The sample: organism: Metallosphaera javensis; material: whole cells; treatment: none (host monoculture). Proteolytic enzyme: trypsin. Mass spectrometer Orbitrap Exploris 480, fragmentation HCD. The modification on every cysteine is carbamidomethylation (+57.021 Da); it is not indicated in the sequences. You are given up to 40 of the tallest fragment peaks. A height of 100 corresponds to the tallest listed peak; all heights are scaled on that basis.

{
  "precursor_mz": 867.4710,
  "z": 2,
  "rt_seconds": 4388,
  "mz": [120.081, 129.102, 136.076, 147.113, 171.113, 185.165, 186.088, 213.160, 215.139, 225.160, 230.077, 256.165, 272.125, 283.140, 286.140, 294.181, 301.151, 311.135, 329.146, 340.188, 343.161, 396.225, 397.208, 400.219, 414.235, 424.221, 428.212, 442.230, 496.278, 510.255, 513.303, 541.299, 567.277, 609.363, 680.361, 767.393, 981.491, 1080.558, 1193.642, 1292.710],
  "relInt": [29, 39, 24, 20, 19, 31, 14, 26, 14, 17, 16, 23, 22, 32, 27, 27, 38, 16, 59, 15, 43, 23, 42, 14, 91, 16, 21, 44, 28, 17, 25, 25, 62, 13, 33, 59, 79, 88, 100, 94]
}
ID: LGDGVVLVDVSIGSEFK
Assignment confidence: secure
Other possibilities: none
Calculated mass: 1732.9247 Da
Error: +1.6 ppm
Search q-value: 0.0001
Measured neutral mass: 1732.927 Da
Labelled peaks:
120.081 Imm-F
129.102 y1-H2O
147.113 y1
171.113 b2
185.165 int(VL-CO)
213.160 int(VL)
230.077 int(GDG)
256.165 int(GVV)
272.125 int(DGV)
286.140 b3
294.181 y2
329.146 int(GDGV)
343.161 b4
414.235 a5
424.221 b5-H2O
442.230 b5
510.255 y4
513.303 a6
541.299 b6
567.277 y5
680.361 y6
767.393 y7
981.491 y9
1080.558 y10
1193.642 y11
1292.710 y12